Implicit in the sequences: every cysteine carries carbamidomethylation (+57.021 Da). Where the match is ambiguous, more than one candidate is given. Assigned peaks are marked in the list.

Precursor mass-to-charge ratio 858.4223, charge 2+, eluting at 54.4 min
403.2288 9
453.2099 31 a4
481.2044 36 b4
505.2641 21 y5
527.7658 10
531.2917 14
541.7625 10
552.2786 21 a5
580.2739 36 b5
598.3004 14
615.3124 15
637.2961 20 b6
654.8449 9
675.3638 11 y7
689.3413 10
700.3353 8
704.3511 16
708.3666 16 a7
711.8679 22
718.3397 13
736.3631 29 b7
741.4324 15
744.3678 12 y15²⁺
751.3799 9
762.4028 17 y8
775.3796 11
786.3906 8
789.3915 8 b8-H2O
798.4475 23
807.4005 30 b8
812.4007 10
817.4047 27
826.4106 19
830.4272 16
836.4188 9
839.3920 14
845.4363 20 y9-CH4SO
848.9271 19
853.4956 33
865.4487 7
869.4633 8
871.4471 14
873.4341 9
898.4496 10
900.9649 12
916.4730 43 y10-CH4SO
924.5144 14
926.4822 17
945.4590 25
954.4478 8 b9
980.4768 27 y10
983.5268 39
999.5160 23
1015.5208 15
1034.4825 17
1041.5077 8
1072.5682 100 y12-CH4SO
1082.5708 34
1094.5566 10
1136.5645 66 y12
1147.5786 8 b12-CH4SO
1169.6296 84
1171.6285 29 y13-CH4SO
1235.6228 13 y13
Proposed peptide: IDDHVGVAM[+15.9949]SGITADAK (very strong, 99%)
PTMs: oxidation on M9
Formula: C71H118N20O27S
Calculated mass: 1714.8196 Da
Error: +6.1 ppm
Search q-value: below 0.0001
Protein match: Proteasome subunit alpha type 1, putative (BN1205_028775, A0A125YIQ4)
Position in protein: 66-82
Protein's organism: Toxoplasma gondii
Neutral mass: 1714.830 Da
Order not shown by the fragments: I1-D2, D3-H4, G11-I12, T13-K17
Likely co-fragmented peptide: KGEEHHVQHLLNVHAASHGPAAQGGAGPLGAGAQK (4+, m/z 858.69): y4 403.2288, y6 531.2917, y8 741.4324, y9 798.4475, b8 945.4590, y12 983.5268

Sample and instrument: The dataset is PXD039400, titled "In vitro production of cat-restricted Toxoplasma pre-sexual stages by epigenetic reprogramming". Organisms in this study: Homo sapiens and Toxoplasma gondii RH. The proteins were cleaved with trypsin. The spectra were recorded on Q Exactive HF.